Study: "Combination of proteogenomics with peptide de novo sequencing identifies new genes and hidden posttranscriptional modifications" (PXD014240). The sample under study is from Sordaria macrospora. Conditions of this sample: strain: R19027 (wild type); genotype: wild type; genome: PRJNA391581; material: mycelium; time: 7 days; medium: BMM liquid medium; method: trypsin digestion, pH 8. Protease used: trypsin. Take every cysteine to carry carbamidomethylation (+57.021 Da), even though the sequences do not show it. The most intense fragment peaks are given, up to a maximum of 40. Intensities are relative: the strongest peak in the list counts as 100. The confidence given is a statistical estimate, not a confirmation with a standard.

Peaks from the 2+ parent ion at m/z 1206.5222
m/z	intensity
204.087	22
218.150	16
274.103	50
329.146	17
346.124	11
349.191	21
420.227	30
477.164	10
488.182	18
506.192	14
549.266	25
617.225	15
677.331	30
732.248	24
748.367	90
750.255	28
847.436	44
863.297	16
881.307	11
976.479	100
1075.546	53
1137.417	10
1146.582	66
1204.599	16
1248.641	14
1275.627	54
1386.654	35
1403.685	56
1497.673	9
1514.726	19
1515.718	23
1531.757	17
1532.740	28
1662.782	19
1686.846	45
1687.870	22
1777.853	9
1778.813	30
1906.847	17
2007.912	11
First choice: SADMTEDMQQEAVEVAQEAMAK - 0.99
Formula: C96H158N26O40S3
Precursor mass error: +0.3 ppm
Source protein: Dynein light chain (SMACR_05752, A0A8S8ZJP2)
Residues: 23-44
Taxon: Sordaria macrospora
Measured neutral mass: 2411.030 Da
Residues whose order the peaks leave open: S1-D3, E6-D7, A21-K22
Ions assigned: y2 at 218.150, b3 at 274.103, QEA internal at 329.146, TED internal at 346.124, y3 at 349.191, y4 at 420.227, DMTE internal at 477.164, b5-H2O at 488.182, b5 at 506.192, y5 at 549.266, b6-H2O at 617.225, y6 at 677.331, b7-H2O at 732.248, y7 at 748.367, b7 at 750.255, y8 at 847.436, b8-H2O at 863.297, b8 at 881.307, y9 at 976.479, y10 at 1075.546, b10 at 1137.417, y11 at 1146.582, y12 at 1275.627, y13-NH3 at 1386.654, y13 at 1403.685, y14-NH3 at 1514.726, y14-NH3 13C at 1515.718, y14 at 1531.757, y15 at 1662.782, y17 at 1906.847, y18 at 2007.912